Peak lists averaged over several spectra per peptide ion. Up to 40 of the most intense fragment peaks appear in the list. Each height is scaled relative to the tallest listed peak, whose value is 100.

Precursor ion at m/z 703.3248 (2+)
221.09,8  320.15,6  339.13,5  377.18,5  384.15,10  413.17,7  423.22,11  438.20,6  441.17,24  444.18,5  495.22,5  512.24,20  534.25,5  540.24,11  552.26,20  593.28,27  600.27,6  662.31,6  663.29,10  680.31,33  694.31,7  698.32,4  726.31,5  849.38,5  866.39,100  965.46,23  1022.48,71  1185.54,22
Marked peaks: 423.22 [y3], 552.26 [y4], 680.31 [y5], 866.39 [y6], 965.46 [y7], 1022.48 [y8], 1185.54 [y9], 593.28 [y9^2], 221.09 [b2], 384.15 [b3], 441.17 [b4], 540.24 [b5], 726.31 [b6], 534.25 [y4-H2O], 662.31 [y5-H2O], 663.29 [y5-NH3], 413.17 [a4], 512.24 [a5], 698.32 [a6], 694.31 [p-H2O^2], 320.15 [internal-YGV], 444.18 [internal-WQE]
Top candidate: GYYGVWQEFEK
Chance of being right: 99%
Other contenders: none
Modifications: none
Chemical formula: C68H88N14O19
Intensity explained: 93%
Bond coverage: 7 of 10
From protein: Polyamine oxidase 1 (MPAO1, O64411)
Protein positions: 355-365
Residues the ladder does not order: G1-Y2, F9-K11

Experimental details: This one is from Zea mays. MS2 fragmentation method: CID.